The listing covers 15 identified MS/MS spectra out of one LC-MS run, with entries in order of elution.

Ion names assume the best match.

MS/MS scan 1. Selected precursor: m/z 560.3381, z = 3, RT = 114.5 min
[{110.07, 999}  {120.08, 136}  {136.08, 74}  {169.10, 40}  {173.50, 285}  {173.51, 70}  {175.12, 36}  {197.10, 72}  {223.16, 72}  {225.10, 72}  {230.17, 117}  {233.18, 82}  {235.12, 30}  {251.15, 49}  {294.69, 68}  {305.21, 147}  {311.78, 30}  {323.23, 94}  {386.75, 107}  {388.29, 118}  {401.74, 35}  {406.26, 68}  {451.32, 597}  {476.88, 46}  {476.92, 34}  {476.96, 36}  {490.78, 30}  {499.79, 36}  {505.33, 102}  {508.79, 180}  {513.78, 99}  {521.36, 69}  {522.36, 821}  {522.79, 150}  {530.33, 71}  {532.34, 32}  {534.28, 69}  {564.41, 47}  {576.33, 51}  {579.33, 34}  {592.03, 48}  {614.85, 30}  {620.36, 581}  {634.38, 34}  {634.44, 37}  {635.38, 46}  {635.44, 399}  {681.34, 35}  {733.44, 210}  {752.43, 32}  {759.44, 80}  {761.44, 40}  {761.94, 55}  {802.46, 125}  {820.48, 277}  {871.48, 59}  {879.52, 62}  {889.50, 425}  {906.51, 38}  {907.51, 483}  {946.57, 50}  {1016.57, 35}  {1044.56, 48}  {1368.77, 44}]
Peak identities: 451.32 y1, 522.36 y2, 635.44 y3, 386.75 y4 2+, 946.57 y6, 530.33 y7 2+, 406.26 b1, 505.33 b2, 620.36 b3, 733.44 b4, 820.48 b5, 907.51 b6, 1044.56 b7, 522.79 b7 2+, 579.33 b8 2+, 614.85 b9 2+, 802.46 b5-H2O, 889.50 b6-H2O, 513.78 b7-H2O 2+, 879.52 a6, 1016.57 a7, 197.10 int(SH-CO), 223.16 int(HL-CO), 225.10 int(SH), 251.15 int(HL), 110.07 immonium H, 305.21 whole tag
Assignment: [TMTpro]-TVDLSSHLAK[TMTpro]
Reliability: 99%
Formula: C62[13C]14H129N15[15N]4O22; Error: +0.8 ppm; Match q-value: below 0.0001

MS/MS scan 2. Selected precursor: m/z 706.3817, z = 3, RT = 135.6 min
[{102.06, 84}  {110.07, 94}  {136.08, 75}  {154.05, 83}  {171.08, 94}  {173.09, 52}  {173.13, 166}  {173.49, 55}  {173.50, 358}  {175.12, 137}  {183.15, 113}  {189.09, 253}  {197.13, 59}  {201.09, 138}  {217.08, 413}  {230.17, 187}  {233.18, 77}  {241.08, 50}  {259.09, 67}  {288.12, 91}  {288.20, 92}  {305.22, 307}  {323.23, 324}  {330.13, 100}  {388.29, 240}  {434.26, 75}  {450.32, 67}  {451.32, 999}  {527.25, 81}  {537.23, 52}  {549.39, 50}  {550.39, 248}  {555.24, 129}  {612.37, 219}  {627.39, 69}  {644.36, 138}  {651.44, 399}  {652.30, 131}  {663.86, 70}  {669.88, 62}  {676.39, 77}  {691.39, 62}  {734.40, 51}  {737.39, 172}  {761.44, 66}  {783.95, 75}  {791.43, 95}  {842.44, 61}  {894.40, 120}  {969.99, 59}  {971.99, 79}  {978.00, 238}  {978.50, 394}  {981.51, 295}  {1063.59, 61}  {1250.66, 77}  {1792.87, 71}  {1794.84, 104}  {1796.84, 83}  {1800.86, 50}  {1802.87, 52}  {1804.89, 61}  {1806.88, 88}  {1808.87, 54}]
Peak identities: 175.12 y1, 288.20 y2, 644.36 y5, 791.43 y6, 612.37 y7 2+, 669.88 y8 2+, 734.40 y9 2+, 842.44 y11 2+, 434.26 b1, 894.40 b5, 663.86 b6 2+, 737.39 b7 2+, 102.06 immonium E, 305.22 whole tag
Assignment: [TMTpro]-ESEEDK[TMTpro]FPVC[Carbamidomethyl]IR
Reliability: 99%
Formula: C80[13C]14H151N19[15N]4O29S; Error: +5.3 ppm; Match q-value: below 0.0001

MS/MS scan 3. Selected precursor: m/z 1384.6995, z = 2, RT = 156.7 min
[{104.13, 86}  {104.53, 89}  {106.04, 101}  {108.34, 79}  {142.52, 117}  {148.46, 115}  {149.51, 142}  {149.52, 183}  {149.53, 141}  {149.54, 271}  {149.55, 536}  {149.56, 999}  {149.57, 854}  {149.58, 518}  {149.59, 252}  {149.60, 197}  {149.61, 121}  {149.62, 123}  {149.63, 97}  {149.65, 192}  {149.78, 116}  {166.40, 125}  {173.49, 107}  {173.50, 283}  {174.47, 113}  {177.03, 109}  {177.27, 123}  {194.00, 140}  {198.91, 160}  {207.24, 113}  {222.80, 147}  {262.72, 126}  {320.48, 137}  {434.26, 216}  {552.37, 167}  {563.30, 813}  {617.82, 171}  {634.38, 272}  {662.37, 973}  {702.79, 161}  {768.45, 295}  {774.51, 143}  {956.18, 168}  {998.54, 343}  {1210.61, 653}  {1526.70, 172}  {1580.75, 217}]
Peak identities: 552.37 y2, 768.45 y4, 998.54 y6, 1210.61 y8, 434.26 b1, 563.30 b2, 662.37 b3, 634.38 a3
Assignment: [TMTpro]-EEVPAADLSDQVPDTESETK[TMTpro]
Reliability: 90%
Formula: C105[13C]14H192N24[15N]4O46; Error: -1.9 ppm; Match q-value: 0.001

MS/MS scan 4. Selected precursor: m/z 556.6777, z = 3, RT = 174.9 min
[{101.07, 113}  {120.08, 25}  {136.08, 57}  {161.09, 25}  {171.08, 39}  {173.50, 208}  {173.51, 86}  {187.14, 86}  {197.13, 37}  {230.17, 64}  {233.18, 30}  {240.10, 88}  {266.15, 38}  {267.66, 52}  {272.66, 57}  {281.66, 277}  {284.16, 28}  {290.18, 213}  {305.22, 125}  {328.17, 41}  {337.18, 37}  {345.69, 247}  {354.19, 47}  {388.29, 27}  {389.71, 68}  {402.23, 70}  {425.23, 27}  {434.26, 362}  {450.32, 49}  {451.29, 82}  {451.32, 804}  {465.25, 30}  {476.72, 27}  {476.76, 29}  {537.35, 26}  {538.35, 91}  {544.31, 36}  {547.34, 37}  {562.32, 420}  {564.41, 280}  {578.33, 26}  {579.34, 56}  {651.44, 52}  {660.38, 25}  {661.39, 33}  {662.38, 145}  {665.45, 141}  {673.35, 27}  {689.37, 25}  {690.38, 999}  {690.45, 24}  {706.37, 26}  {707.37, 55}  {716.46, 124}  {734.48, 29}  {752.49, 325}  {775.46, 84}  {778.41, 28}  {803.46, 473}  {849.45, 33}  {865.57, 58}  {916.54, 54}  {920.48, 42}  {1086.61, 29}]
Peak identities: 451.32 y1, 564.41 y2, 665.45 y3, 752.49 y4, 865.57 y5, 434.26 b1, 562.32 b2, 690.38 b3, 803.46 b4, 916.54 b5, 734.48 y4-H2O, 544.31 b2-H2O, 673.35 b3-NH3, 1086.61 b7-H2O, 662.38 a3, 775.46 a4, 101.07 immonium Q, 305.22 whole tag
Assignment: [TMTpro]-EQQLLSTLK[TMTpro]
Reliability: 99%
Formula: C62[13C]14H132N14[15N]4O22; Error: -0.1 ppm; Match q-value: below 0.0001

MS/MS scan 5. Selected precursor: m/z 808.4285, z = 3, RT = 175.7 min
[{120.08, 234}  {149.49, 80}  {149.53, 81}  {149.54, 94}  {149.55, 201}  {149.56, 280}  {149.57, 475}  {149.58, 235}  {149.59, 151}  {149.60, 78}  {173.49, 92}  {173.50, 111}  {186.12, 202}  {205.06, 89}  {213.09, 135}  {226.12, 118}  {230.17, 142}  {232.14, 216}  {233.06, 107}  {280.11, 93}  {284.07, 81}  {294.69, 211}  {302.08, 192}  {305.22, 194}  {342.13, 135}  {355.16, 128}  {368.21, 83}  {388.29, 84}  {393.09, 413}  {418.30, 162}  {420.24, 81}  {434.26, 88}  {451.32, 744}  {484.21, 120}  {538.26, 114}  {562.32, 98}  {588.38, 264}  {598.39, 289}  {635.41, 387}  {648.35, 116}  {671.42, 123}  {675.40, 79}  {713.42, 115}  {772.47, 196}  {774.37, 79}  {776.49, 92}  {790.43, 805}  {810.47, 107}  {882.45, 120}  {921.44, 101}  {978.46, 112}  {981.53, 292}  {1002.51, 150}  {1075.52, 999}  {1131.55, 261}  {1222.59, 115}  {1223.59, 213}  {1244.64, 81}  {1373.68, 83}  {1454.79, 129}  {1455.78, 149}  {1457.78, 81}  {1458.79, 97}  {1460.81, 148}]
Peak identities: 451.32 y1, 588.38 y2, 294.69 y2 2+, 368.21 y3 2+, 434.26 b1, 562.32 b2, 675.40 b3, 790.43 b4, 1002.51 b6, 1131.55 b7, 1244.64 b8, 1373.68 b9, 671.42 y3-CH4SO, 772.47 y4-CH4SO, 978.46 b14-NH3 2+, 342.13 int(PDE), 305.22 whole tag
Assignment: [TMTpro]-EQLDPDELETITM[Oxidation]HK[TMTpro]
Reliability: 99%
Formula: C92[13C]14H173N21[15N]4O36S; Error: +3.7 ppm; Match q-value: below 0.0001
Likely co-fragmented peptide: [TMTpro]-DIDSFVPSK[TMTpro], charge 2, m/z 808.46; its peaks: 635.41 y3, 648.35 b3, 882.45 b5, 981.53 b6

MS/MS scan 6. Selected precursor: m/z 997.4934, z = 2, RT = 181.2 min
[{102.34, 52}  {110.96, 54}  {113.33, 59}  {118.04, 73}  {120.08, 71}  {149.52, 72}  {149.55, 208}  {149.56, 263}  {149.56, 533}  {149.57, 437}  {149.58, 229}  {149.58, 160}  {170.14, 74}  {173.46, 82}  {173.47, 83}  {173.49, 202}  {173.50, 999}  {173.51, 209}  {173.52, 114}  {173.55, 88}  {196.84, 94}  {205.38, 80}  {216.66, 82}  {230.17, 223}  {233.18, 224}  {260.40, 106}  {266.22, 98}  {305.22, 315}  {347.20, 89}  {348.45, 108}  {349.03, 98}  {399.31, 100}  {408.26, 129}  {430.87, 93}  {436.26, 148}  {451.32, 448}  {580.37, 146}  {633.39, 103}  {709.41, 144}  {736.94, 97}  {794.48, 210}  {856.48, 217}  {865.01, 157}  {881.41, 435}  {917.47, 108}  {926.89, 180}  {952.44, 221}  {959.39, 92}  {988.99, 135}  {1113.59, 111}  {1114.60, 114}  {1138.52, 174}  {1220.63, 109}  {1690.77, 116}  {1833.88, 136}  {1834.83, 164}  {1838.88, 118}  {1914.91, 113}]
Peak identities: 451.32 y1, 580.37 y2, 709.41 y3, 856.48 y4, 1113.59 y6, 436.26 b1, 881.41 b5, 952.44 b6, 1138.52 b7, 408.26 a1, 988.99 precursor-NH3 2+, 120.08 immonium F, 305.22 whole tag, 1114.60 y6 13C
Assignment: [TMTpro]-MNESDAWFEEK[TMTpro]
Reliability: 99%
Formula: C76[13C]14H134N16[15N]4O28S; Error: -1.3 ppm; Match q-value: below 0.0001

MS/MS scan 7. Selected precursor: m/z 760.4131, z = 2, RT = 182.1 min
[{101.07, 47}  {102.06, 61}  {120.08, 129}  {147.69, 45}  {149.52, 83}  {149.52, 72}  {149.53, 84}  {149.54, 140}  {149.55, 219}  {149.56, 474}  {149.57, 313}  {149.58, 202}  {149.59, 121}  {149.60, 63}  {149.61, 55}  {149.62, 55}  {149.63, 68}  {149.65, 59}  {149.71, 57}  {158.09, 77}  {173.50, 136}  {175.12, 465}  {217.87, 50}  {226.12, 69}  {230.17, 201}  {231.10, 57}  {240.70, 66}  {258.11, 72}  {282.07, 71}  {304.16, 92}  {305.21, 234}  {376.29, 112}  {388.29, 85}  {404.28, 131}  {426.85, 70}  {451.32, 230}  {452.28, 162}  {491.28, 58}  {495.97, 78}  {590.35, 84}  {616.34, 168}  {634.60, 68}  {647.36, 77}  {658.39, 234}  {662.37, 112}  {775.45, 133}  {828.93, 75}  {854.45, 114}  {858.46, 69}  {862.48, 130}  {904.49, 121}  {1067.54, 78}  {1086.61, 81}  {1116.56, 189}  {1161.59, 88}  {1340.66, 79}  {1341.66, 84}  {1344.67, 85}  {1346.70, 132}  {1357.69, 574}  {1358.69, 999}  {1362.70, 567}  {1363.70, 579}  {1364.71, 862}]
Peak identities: 175.12 y1, 616.34 y5, 858.46 y7, 1116.56 y9, 404.28 b1, 662.37 b3, 775.45 b4, 904.49 b5, 1161.59 b7, 158.09 y1-NH3, 376.29 a1, 101.07 immonium Q, 102.06 immonium E, 305.21 whole tag
Assignment: [TMTpro]-VEELEQELAR
Reliability: 90%
Formula: C59[13C]7H111N15[15N]2O23; Error: -6.4 ppm; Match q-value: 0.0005

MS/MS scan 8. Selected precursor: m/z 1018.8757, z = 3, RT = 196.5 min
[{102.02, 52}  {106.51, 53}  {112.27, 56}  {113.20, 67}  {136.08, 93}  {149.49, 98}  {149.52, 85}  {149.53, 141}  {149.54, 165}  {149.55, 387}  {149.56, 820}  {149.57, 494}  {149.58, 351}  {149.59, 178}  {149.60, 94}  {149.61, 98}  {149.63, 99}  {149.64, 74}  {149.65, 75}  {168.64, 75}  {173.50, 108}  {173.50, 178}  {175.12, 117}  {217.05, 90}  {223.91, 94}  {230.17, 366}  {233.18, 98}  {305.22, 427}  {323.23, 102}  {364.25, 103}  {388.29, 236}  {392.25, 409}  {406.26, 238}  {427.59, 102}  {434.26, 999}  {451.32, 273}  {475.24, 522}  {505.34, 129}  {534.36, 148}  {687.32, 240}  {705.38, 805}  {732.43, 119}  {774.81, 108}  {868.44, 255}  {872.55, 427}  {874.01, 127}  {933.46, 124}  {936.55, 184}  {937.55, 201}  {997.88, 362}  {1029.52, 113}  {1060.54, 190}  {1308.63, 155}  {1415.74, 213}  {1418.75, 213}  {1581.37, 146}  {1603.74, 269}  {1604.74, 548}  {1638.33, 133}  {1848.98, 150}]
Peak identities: 451.32 y1, 936.55 y5, 874.01 y9 2+, 392.25 b1, 705.38 b4, 868.44 b5, 1308.63 b9, 534.36 y2-CH4SO, 872.55 y5-CH4SO, 364.25 a1, 136.08 immonium Y, 305.22 whole tag, 937.55 y5 13C
Assignment: [TMTpro]-SPTDYPVEDAFC[Carbamidomethyl]K[TMTpro]PQLM[Oxidation]K[TMTpro]
Reliability: 90%
Formula: C118[13C]21H219N25[15N]6O40S2; Error: +1.0 ppm; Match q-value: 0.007

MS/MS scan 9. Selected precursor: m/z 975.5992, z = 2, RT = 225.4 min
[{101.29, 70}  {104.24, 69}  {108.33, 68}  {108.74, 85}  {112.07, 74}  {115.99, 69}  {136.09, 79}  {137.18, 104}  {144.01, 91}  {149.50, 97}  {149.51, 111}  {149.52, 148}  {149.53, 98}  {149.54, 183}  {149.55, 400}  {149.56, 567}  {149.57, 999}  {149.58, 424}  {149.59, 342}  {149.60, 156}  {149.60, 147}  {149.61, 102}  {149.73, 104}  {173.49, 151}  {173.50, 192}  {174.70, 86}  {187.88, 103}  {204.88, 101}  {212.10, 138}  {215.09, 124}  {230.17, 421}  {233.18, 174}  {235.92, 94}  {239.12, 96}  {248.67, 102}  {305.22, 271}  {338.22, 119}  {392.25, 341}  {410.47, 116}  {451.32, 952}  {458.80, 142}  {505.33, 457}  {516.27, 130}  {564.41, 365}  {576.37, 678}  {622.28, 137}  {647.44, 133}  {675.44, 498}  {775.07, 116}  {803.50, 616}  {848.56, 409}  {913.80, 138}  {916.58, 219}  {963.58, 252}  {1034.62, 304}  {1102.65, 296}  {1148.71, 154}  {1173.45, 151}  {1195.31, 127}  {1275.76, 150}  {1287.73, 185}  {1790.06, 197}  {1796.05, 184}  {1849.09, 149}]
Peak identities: 451.32 y1, 564.41 y2, 848.56 y5, 963.58 y6, 1034.62 y7, 1275.76 y9, 392.25 b1, 505.33 b2, 576.37 b3, 675.44 b4, 803.50 b5, 916.58 b6, 1102.65 b8, 1287.73 b10, 647.44 a4, 305.22 whole tag
Assignment: [TMTpro]-SLAVQLADGQVLK[TMTpro]
Reliability: 99%
Formula: C75[13C]14H154N18[15N]4O25; Error: +1.6 ppm; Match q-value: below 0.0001

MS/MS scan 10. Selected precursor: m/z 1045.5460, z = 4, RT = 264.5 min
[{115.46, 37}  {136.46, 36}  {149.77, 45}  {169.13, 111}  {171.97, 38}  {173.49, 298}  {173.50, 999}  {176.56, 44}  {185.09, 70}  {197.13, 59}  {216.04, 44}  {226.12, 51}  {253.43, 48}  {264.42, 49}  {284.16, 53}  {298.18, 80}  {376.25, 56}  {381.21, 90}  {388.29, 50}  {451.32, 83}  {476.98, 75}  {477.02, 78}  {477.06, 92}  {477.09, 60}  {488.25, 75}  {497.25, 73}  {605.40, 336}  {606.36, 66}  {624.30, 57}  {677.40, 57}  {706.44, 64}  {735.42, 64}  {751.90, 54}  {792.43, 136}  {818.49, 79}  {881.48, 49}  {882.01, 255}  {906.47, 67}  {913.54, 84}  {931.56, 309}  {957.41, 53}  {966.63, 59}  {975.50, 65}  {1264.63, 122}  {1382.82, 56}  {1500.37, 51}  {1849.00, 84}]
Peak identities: 451.32 y1, 605.40 y3, 706.44 y4, 931.56 y7, 735.42 y13 2+, 882.01 y16 2+, 376.25 b1, 606.36 b3, 677.40 b4, 792.43 b5, 906.47 b6, 1264.63 b10, 913.54 y7-H2O, 975.50 b7-H2O, 226.12 int(PGA), 284.16 int(SPV), 298.18 int(PVT), 381.21 int(SPPV)
Assignment: [TMTpro]-AMVADNSVGDIESPVTPSTPGSPPVSPGPLSPGATPGK[TMTpro]
Reliability: 90%
Formula: C170[13C]14H298N42[15N]4O61S; Error: -3.7 ppm; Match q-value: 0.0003

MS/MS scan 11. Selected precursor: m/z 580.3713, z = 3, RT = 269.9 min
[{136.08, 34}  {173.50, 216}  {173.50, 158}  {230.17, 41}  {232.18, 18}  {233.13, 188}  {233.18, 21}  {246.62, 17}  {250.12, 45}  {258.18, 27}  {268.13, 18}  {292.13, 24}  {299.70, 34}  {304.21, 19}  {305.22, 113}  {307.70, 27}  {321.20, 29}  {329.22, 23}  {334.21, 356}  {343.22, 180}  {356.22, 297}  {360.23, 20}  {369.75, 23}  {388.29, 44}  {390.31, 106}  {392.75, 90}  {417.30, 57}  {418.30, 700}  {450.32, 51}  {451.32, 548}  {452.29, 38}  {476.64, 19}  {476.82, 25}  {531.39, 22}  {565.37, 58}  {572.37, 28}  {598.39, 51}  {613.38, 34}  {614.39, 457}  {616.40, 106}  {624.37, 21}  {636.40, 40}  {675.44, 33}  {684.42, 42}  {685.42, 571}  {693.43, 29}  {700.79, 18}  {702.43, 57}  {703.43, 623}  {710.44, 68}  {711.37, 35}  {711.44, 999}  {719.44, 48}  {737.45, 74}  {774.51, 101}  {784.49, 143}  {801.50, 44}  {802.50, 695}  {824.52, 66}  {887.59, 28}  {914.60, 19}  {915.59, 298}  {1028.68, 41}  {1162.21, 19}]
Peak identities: 451.32 y1, 614.39 y2, 307.70 y2 2+, 711.44 y3, 356.22 y3 2+, 824.52 y4, 418.30 b1, 616.40 b3, 703.43 b4, 802.50 b5, 915.59 b6, 1028.68 b7, 693.43 y3-H2O, 598.39 b3-H2O, 685.42 b4-H2O, 784.49 b5-H2O, 390.31 a1, 675.44 a4, 774.51 a5, 887.59 a6, 136.08 immonium Y, 305.22 whole tag
Assignment: [TMTpro]-LPTSVLLPYK[TMTpro]
Reliability: 99%
Formula: C71[13C]14H141N13[15N]4O20; Error: +1.8 ppm; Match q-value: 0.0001

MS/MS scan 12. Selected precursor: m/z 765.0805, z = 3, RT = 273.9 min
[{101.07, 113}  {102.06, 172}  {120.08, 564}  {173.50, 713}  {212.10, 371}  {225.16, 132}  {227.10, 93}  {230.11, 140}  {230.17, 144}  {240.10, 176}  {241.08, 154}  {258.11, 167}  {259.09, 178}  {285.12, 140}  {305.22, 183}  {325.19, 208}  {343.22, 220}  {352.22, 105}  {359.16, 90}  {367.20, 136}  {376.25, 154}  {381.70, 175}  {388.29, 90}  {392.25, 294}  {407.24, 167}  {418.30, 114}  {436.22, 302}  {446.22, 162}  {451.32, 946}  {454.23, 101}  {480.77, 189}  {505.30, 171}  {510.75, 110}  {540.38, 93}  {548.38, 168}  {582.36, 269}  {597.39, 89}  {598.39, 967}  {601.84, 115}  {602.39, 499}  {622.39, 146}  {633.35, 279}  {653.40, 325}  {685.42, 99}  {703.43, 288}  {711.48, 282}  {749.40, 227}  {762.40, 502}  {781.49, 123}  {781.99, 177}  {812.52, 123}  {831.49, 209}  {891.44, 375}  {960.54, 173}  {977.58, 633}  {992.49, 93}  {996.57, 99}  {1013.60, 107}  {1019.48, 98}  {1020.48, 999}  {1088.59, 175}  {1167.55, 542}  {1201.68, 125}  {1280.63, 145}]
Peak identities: 451.32 y1, 598.39 y2, 711.48 y3, 812.52 y4, 1013.60 y6, 376.25 b1, 505.30 b2, 633.35 b3, 762.40 b4, 891.44 b5, 1020.48 b6, 1167.55 b7, 1280.63 b8, 996.57 y6-NH3, 992.49 a6, 101.07 immonium Q, 102.06 immonium E, 120.08 immonium F, 305.22 whole tag
Assignment: [TMTpro]-AEQEEEFISNTLFK[TMTpro]
Reliability: 99%
Formula: C91[13C]14H163N19[15N]4O33; Error: +2.7 ppm; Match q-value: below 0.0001
Likely co-fragmented peptide: [TMTpro]-SPLTQEQLIPNLAMK[TMTpro], charge 3, m/z 764.45; its peaks: 582.36 y2, 602.39 b3, 653.40 y3, 703.43 b4, 831.49 b5, 960.54 b6, 977.58 y6, 1088.59 b7, 1201.68 b8

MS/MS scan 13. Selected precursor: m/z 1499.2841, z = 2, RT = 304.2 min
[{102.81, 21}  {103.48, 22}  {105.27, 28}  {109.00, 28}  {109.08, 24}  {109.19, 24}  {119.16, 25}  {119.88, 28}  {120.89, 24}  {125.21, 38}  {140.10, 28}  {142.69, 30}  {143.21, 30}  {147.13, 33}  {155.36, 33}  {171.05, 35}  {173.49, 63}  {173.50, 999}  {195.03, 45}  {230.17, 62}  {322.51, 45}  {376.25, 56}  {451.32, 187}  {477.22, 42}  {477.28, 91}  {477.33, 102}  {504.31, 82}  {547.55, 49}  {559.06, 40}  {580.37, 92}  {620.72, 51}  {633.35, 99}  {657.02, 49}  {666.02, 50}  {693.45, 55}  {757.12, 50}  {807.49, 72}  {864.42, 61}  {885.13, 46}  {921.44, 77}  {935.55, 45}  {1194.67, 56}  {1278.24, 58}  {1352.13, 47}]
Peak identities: 451.32 y1, 580.37 y2, 693.45 y3, 807.49 y4, 935.55 y5, 376.25 b1, 504.31 b2, 633.35 b3, 864.42 b5, 921.44 b6
Assignment: [TMTpro]-AQEAC[Carbamidomethyl]GPLEMDSALSVVQNLEK[TMTpro]
Reliability: 90%
Formula: C115[13C]14H215N29[15N]4O43S2; Error: +3.1 ppm; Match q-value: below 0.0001

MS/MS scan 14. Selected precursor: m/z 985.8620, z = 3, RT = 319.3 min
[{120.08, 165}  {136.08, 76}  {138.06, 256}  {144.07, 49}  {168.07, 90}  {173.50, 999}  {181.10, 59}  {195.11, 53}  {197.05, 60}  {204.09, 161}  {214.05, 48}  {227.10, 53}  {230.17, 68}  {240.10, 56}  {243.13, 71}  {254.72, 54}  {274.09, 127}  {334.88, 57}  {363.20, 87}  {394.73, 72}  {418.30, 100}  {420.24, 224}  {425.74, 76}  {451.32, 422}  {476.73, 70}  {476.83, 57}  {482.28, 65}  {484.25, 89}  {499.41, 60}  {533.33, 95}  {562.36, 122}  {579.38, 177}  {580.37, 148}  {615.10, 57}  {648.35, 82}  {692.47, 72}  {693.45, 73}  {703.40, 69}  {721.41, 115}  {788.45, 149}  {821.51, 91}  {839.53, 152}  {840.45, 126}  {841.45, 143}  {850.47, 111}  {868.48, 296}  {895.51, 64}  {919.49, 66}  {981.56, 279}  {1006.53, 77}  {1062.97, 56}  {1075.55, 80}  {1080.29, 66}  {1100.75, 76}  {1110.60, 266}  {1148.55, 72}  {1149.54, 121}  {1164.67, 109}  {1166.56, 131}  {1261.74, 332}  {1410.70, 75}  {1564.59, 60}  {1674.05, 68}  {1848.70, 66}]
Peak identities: 451.32 y1, 579.38 y2, 692.47 y3, 839.53 y4, 895.51 y13 2+, 420.24 b1, 788.45 b5, 919.49 b6, 1006.53 b7, 1166.56 b8, 562.36 y2-NH3, 1164.67 y7-NH3, 1148.55 b8-H2O, 363.20 int(PPPA), 120.08 immonium F
Assignment: [TMTpro]-DPTLGMSC[Carbamidomethyl]PPPAFVDQVFLQK[TMTpro]
Reliability: 90%
Formula: C122[13C]14H213N27[15N]4O37S2; Error: +3.7 ppm; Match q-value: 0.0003
Likely co-fragmented peptide: [TMTpro]-LDTSFLEQGDVSVPTLEQLEK[TMTpro], charge 3, m/z 986.21; its peaks: 533.33 b2, 580.37 y2, 693.45 y3, 721.41 b4, 821.51 y4, 868.48 b5, 981.56 b6, 1110.60 b7, 1261.74 y8, 1410.70 b10

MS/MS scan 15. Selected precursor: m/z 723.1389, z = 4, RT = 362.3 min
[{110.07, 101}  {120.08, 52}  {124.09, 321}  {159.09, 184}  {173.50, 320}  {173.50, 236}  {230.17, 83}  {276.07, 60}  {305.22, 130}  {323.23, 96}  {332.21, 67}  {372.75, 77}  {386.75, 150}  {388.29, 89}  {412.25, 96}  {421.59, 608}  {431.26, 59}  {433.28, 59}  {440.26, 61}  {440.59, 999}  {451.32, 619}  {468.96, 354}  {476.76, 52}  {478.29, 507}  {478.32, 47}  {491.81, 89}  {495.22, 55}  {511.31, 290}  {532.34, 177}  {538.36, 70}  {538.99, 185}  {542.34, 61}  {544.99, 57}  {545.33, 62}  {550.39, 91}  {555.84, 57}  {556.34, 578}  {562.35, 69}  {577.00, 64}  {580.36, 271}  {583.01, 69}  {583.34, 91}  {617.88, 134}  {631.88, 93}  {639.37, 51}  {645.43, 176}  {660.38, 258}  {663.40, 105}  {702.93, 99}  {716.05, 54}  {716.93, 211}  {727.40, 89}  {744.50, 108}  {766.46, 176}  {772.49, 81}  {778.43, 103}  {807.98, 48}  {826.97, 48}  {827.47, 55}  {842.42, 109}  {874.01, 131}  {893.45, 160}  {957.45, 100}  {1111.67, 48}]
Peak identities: 451.32 y1, 538.36 y2, 826.97 y12 2+, 433.28 b2, 532.34 b3, 645.43 b4, 744.50 b5, 120.08 immonium F, 305.22 whole tag, 827.47 y12 2+ 13C
Assignment: [TMTpro]-GAVLVC[Carbamidomethyl]DMSSNFLSRPVDVSK[TMTpro]
Reliability: 90%
Formula: C113[13C]14H211N29[15N]4O38S2; Error: -4.2 ppm; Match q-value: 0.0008

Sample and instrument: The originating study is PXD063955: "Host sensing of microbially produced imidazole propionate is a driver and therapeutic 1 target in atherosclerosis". The sample derives from Mus musculus. Protein cleavage by trypsin. Spectra from Orbitrap Fusion, fragmentation method HCD.